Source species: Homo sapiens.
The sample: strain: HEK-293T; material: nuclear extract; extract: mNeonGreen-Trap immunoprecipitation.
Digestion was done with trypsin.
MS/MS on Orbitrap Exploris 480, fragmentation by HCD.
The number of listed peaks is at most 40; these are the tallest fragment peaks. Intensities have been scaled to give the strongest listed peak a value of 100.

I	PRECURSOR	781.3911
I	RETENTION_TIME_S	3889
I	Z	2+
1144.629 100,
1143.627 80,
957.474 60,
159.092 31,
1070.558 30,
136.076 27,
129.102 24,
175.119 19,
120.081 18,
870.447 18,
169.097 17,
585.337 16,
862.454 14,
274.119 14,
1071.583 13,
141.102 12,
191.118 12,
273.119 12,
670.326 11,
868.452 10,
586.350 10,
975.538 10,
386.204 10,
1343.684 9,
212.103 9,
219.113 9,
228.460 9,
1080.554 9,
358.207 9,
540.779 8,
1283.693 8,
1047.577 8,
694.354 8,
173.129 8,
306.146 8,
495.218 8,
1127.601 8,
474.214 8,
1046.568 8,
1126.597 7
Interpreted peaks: 175.119 is y1+ +R; 670.326 is y5+; 870.447 is y7+ +SL; 957.474 is y8+ +S; 1070.558 is y9+ +I; 219.113 is b2+ +AF; 306.146 is b3+ +S; 474.214 is b4-H2O+; 191.118 is a2+; 120.081 is Imm-F; 159.092 is Imm-W
Peptide candidates:
#1 AFSWISSLTEHQR (high)
Monoisotopic mass: 1560.7685 Da
Error: -0.5 ppm
Cleavages seen: 7 of 12
Taxon: Homo sapiens
Observed mass: 1560.768 Da
Likely interfering peptide: ASNIKAPGEQTVPALNLQNAFR, charge 3, m/z 780.42; its peaks: 273.119 is b3+; 386.204 is b4+; 585.337 is b6+; 862.454 is y7+; 868.452 is b9+; 975.538 is y8+; 1046.568 is y9+; 1143.627 is y10+